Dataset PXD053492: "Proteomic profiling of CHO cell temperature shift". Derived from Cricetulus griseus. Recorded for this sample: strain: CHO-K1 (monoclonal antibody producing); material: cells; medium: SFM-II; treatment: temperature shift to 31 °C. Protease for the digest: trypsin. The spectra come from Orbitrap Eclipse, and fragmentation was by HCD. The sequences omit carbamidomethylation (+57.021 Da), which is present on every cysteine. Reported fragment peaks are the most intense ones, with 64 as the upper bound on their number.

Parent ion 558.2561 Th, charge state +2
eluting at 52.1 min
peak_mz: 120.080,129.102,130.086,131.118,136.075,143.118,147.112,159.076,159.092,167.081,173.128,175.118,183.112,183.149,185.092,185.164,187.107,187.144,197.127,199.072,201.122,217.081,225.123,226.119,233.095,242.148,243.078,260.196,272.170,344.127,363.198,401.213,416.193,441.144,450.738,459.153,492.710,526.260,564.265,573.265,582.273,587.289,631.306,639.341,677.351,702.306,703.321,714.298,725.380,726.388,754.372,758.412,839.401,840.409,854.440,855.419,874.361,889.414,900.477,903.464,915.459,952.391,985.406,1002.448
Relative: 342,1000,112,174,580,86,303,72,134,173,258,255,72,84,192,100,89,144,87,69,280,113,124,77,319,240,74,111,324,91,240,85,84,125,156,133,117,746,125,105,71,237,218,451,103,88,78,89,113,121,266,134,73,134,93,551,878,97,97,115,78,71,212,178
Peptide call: EMTDIYSTR 0.99
Modifications: none
Chemical formula: C46H74N12O18S
Theoretical neutral mass: 1114.4965 Da
Precursor error: +1.1 ppm
Matched intensity: 30%
Cleavages seen: 6 of 8
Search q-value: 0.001
Measured neutral mass: 1114.498 Da
Stretches of unproven order: E1-M2, S7-T8
Ion assignments: imm Y at 136.08; y(1) at 175.12; a(2) at 233.10; b(2)-H2O at 243.08; b(3)-H2O at 344.13; y(3) at 363.20; b(4)-H2O at 459.15; y(4) at 526.26; y(5) at 639.34; y(6) at 754.37; y(7) at 855.42